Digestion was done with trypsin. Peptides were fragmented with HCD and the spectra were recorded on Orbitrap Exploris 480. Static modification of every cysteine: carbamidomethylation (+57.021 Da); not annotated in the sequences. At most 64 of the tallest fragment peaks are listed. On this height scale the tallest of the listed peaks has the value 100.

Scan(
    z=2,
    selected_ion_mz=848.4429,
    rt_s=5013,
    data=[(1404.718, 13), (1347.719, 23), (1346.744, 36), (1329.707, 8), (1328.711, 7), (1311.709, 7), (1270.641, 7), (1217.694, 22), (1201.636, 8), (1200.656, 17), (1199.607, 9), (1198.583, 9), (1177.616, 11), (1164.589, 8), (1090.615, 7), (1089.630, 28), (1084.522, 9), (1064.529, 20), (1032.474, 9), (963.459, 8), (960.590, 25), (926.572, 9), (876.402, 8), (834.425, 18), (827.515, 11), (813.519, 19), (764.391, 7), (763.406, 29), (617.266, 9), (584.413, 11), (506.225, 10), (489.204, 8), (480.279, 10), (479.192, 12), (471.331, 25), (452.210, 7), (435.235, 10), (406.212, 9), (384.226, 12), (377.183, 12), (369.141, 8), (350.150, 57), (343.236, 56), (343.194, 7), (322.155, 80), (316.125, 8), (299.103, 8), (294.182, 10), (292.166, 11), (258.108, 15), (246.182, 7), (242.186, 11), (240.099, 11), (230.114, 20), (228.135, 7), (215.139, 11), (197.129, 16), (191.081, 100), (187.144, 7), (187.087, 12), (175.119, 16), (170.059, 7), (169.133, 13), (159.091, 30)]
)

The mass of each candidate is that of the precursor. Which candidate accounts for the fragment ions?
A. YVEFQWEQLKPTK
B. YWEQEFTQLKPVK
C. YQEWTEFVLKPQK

YWEQEFTQLKPVK, listed as B. Count the b and y ions that match: 0 for A, 11 for B and 1 for C.

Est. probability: 0.99
Annotated peaks:
246.182 y2 +VK
343.236 y3 +P
471.331 y4 +K
584.413 y5 +L
813.519 y7 +TQ
960.590 y8 +F
1089.630 y9 +E
1217.694 y10 +Q
1346.744 y11 +E
350.150 b2 +YW
479.192 b3 +E
1200.656 y10-NH3
1328.711 y11-H2O
1329.707 y11-NH3
322.155 a2
169.133 PV-CO internal
197.129 PV internal
230.114 TQ internal
240.099 EQ-H2O internal
242.186 LK internal
258.108 EQ internal
377.183 FTQ internal
506.225 QEFT internal
159.091 imm W